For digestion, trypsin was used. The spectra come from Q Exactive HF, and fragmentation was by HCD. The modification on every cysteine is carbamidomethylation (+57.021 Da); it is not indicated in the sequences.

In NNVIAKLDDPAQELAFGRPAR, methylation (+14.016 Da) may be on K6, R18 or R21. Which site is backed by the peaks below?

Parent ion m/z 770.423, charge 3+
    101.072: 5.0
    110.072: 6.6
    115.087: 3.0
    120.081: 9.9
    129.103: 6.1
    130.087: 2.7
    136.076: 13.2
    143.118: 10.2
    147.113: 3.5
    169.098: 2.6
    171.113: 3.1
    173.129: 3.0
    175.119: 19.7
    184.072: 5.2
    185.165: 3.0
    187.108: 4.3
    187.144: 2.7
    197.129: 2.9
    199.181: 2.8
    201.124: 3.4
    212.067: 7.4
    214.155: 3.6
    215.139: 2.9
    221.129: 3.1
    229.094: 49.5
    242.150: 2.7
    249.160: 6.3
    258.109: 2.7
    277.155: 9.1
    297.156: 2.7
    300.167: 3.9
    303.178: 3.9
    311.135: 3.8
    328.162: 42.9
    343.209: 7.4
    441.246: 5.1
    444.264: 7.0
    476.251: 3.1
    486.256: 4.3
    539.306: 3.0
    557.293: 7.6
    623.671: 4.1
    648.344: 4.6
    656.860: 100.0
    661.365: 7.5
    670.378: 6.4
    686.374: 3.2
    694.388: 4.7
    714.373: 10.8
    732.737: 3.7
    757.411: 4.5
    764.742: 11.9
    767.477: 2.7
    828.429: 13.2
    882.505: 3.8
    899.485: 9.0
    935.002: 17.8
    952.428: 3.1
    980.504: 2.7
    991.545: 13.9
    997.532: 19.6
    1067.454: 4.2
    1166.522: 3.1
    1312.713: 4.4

Result: site K6, NNVIAK[Methyl]LDDPAQELAFGRPAR. K6 accounts for y(12)^2 at 656.860, y(15)^2 at 828.429 and b(9) at 997.532, which R18 cannot do. For y(1) at 175.119, y(12)^2 at 656.860 and b(9) at 997.532, K6 gives a match and placement on R21 gives none.

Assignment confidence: 90%
Peaks accounted for: 101.072 = Q immonium, 120.081 = F immonium, 169.098 = int(PA), 175.119 = y(1), 212.067 = b(2)-17, 214.155 = int(AK[Methyl]), 229.094 = b(2), 258.109 = int(QE), 297.156 = int(PAQ), 300.167 = a(3), 311.135 = b(3)-17, 328.162 = b(3), 343.209 = y(3), 441.246 = b(4), 444.264 = y(8)^2, 486.256 = int(K[Methyl]LDD), 539.306 = y(5)-17, 648.344 = y(12)-17^2, 656.860 = y(12)^2, 661.365 = y(18)^3, 686.374 = y(6)-17, 694.388 = y(19)^3, 714.373 = y(13)^2, 757.411 = y(7)-17, 764.742 = precursor-17^3, 767.477 = b(7), 828.429 = y(15)^2, 882.505 = b(8), 899.485 = y(16)^2, 935.002 = y(17)^2, 980.504 = b(9)-17, 991.545 = y(18)^2, 997.532 = b(9), 1312.713 = y(12)